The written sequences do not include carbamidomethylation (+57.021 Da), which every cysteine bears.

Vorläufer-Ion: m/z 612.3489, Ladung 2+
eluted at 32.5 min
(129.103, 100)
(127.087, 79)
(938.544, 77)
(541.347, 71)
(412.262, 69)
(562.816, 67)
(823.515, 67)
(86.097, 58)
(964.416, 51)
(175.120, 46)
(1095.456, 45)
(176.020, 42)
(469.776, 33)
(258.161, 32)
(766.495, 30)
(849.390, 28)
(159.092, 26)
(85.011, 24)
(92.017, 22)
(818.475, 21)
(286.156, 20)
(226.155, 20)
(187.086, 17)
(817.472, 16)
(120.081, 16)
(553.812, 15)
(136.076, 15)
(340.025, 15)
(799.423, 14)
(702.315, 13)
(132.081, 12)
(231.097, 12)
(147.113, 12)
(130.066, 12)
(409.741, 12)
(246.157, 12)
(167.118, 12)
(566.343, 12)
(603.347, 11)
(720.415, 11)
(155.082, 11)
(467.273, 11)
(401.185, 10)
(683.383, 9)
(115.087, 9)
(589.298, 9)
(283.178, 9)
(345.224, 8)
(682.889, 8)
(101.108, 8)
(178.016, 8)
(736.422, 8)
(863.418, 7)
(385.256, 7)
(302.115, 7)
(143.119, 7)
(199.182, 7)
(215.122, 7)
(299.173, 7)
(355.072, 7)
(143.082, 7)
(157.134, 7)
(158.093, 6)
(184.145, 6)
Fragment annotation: y1 +R at 175.120; y3 +GI at 345.224; y5 +PV at 541.347; y7 +PK at 766.495; y8 +G at 823.515; y8 2+ at 412.262; y9 +D at 938.544; y9 2+ at 469.776; y10 2+ +W at 562.816; b2 +VW at 286.156; b3 +D at 401.185; y1-NH3 at 158.093; y10-H2O 2+ at 553.812; a2 at 258.161; parent-H2O 2+ at 603.347; int GP-CO at 127.087; int GP at 155.082; int PK at 226.155; int GPK at 283.178; int WD at 302.115; imm(L/I) at 86.097; imm(K) at 101.108; imm(W) at 159.092
Proposed peptide: VWDGPKPVGIR [confident, 99%]
PTMs: none
Chemical formula: C57H90N16O14
Calculated mass: 1222.6822 Da
Precursor mass error: +0.8 ppm
Intensity explained: 54%
Backbone bonds with an ion: 7 of 10

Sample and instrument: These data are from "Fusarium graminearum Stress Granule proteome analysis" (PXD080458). The specimen is from Fusarium graminearum. Recorded for this sample: extract: stress granule-enriched fraction. The proteins had been digested by trypsin. The mass spectrometer used for acquisition was Q Exactive.